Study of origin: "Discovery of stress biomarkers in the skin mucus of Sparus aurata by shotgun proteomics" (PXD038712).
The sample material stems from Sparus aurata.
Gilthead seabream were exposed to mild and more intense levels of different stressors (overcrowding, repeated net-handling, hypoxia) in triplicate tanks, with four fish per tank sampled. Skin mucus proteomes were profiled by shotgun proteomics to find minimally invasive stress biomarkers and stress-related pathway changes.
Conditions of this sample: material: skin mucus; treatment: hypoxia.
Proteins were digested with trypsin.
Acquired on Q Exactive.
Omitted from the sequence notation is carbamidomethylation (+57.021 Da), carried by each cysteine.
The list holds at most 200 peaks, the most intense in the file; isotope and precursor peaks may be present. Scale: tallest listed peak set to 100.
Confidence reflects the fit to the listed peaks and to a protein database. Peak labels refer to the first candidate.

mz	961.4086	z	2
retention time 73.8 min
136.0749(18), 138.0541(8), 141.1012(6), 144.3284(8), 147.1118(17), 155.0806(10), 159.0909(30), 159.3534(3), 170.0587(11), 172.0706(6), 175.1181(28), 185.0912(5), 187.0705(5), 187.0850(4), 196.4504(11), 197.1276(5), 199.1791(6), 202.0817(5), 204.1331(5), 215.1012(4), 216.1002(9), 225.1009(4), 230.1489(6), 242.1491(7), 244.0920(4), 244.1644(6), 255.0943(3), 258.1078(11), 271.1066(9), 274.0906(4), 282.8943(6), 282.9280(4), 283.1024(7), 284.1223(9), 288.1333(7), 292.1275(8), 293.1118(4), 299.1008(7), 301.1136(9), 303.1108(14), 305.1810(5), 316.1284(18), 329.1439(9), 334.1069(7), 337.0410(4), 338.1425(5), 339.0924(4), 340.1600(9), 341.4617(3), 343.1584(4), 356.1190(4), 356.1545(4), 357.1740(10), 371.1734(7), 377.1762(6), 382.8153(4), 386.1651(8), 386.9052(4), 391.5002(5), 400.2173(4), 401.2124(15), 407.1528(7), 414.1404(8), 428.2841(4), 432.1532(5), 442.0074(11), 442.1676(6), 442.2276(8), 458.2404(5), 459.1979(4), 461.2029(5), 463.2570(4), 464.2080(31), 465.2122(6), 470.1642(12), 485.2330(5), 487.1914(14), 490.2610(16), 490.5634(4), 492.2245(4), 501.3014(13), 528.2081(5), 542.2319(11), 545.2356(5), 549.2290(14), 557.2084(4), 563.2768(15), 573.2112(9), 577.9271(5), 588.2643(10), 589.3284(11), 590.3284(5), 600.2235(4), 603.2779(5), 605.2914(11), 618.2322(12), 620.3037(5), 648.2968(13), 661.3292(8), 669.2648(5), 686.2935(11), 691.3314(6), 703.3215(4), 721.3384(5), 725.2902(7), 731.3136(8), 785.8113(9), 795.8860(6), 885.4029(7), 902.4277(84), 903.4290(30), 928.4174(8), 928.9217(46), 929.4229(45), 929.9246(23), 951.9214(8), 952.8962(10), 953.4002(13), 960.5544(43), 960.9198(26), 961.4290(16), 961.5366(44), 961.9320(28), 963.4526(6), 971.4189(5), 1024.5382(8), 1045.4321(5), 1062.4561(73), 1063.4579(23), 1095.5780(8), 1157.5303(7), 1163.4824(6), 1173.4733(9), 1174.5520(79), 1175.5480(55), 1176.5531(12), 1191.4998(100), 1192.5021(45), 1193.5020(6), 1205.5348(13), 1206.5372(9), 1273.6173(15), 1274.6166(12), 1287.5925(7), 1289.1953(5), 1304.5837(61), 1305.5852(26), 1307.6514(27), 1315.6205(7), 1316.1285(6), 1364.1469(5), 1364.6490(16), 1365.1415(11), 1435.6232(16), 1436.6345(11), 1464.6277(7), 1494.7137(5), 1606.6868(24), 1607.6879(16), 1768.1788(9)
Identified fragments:
- 175.1181: y1
- 377.1762: y3
- 464.2080: y4
- 563.2768: y5
- 691.3314: y6
- 902.4277: y8
- 1062.4561: y9
- 1191.4998: y10
- 1304.5837: y11
- 1435.6232: y12
- 1606.6868: y14
- 316.1284: b2
- 487.1914: b4
- 618.2322: b5
- 731.3136: b6
- 885.4029: y8-NH3
- 1045.4321: y9-NH3
- 470.1642: b4-NH3
- 600.2235: b5-H2O
- 288.1333: a2
- 459.1979: a4
- 703.3215: a6
- 952.8962: precursor-NH3^2
- 172.0706: internal GN
- 187.0705: internal EG
- 283.1024: internal EGN-H2O
- 301.1136: internal EGN
- 303.1108: internal GNM
- 340.1600: internal PNQ
- 432.1532: internal EGNM
- 159.0909: W immonium
- 465.2122: y4 M+1
- 903.4290: y8 M+1
- 953.4002: precursor-NH3^2 M+1
- 1063.4579: y9 M+1
- 1192.5021: y10 M+1
- 1193.5020: y10 M+2
- 1305.5852: y11 M+1
- 1436.6345: y12 M+1
- 1607.6879: y14 M+1
Leading candidate: WEGNMIECPNQVSSDR
Posterior probability: 99%
Lower-ranked matches: nothing close
PTMs: only the fixed ones | Explained intensity: 40% | Taxon: Sparus aurata | Precursor neutral mass: 1920.803 Da | Order not fixed by the main ion series: W1-E2, G3-N4, P9-N10, S14-D15